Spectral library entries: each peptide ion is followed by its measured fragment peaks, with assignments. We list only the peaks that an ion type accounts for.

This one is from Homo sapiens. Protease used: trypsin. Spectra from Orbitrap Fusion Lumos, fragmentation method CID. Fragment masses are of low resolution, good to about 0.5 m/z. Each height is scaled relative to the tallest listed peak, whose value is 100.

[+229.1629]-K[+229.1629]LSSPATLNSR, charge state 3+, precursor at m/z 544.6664
437.77	2	b4++
523.50	100	y10++
758.22	2	y7
Est. probability: 0.98

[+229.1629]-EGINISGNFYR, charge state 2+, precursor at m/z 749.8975
331.14	3	a1
359.08	12	b1
416.18	7	b2
501.18	8	a3
529.16	12	b3
581.20	6	y4-H2O
643.22	25	b4
644.27	4	b4 iso1
656.11	5	y5
725.24	4	y6-H2O
726.22	7	y6-NH3
741.06	100	precursor-H2O++
743.21	21	y6
744.31	7	y6 iso1
756.26	10	b5
843.21	8	b6
856.22	6	y7
953.27	4	y8-NH3
970.36	16	y8
971.36	4	y8 iso1
1014.43	8	b8
1140.38	20	y10
1141.33	7	y10 iso1
1324.48	11	b10
1325.48	4	b10 iso1
Est. probability: 0.99

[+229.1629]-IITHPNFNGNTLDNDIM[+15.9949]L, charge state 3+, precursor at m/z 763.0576
279.04	13	y2
621.41	3	y5
669.53	9	b10++
694.30	2	b4
711.33	9	b11-NH3++ or b11-H2O++
719.73	98	b11++
736.12	17	y6
737.17	6	y6 iso1
776.67	17	b12++
834.05	13	b13++
891.19	17	b14++
948.46	17	b15++
1005.20	100	b16++
1078.67	4	b17++
Est. probability: 0.99